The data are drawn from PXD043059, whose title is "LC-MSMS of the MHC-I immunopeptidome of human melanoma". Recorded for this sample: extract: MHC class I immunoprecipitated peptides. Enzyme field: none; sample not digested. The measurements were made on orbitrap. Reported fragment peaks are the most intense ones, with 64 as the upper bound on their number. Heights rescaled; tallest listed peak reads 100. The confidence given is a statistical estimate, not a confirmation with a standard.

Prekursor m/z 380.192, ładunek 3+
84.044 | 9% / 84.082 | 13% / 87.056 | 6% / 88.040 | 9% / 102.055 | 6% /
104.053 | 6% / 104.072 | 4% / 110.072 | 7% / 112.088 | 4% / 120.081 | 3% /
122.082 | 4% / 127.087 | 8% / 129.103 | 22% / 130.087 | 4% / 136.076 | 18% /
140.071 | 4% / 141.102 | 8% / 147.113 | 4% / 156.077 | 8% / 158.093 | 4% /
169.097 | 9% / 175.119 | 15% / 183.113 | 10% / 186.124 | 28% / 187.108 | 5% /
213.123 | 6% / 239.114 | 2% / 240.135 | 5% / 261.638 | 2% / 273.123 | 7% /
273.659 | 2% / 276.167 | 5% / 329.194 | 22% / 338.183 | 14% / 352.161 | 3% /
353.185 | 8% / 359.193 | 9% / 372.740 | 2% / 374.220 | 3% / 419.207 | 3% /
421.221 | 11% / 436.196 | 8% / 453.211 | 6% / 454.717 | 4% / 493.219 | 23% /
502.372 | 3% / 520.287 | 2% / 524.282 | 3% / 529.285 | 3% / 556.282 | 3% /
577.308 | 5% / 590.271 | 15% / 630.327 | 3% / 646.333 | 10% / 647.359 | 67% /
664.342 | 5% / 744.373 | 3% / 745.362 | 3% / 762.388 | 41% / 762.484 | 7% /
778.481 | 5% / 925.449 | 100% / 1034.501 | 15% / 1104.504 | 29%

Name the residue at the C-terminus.
R (arginine).

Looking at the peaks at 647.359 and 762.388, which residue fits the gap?
Peak-to-peak difference 115.029; matches aspartate (D), residue mass 115.027.

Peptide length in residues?
Length: 10 residues.

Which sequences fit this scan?
NVYDTGRTGR - 99%

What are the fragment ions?
175.119 y1, 273.659 y5^2, 647.359 y6, 762.388 y7, 925.449 y8, 158.093 y1-NH3, 529.285 y5-NH3, 630.327 y6-NH3, 744.373 y7-H2O, 745.362 y7-NH3, 454.717 y8-NH3^2, 87.056 a1, 186.124 a2, 88.040 D immonium, 112.088 R-NH3 immonium, 136.076 Y immonium

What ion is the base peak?
Identity of m/z 925.449: y8 - the last 8 residues (YDTGRTGR), charge 1+.

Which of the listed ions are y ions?
y1, y5, y6, y7 and y8.

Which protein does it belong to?
Dystrophin (DMD, P11532), residues 3184 to 3193.

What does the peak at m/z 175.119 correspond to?
Identity of m/z 175.119: y1 - the last residue (R), charge 1+.